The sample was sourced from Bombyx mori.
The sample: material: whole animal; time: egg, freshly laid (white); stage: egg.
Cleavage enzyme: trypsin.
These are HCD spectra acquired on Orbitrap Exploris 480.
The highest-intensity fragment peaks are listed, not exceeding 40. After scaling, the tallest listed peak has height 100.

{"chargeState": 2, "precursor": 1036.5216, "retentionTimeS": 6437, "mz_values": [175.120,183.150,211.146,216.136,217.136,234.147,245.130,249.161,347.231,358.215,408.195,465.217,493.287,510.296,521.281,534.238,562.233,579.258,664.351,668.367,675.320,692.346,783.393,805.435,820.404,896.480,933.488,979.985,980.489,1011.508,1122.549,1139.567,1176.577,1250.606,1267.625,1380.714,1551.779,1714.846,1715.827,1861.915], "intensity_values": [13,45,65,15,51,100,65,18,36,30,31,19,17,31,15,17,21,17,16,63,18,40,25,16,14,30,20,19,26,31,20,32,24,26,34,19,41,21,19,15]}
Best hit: IPFYGNLQQDLDGTYISK (99%)
Modified residues: none
Formula: C95H142N22O30
Calculated monoisotopic mass: 2071.0262 Da
Precursor error: +1.2 ppm
Bond coverage: 14 of 17
Species: Bombyx mori
Neutral mass: 2071.029 Da
Matched peaks: 234.147 y2 | 347.231 y3 | 510.296 y4 | 668.367 y6 | 783.393 y7 | 896.480 y8 | 1011.508 y9 | 1139.567 y10 | 1267.625 y11 | 1380.714 y12 | 1551.779 y14 | 1714.846 y15 | 1861.915 y16 | 979.985 y17²⁺ | 211.146 b2 | 358.215 b3 | 521.281 b4 | 692.346 b6 | 805.435 b7 | 933.488 b8 | 1176.577 b10 | 216.136 y2-H2O | 1122.549 y10-NH3 | 1250.606 y11-NH3 | 675.320 b6-NH3 | 183.150 a2 | 493.287 a4 | 664.351 a6 | 217.136 internal PF-CO | 245.130 internal PF | 408.195 internal PFY | 465.217 internal PFYG | 579.258 internal PFYGN | 980.489 y17²⁺ isotope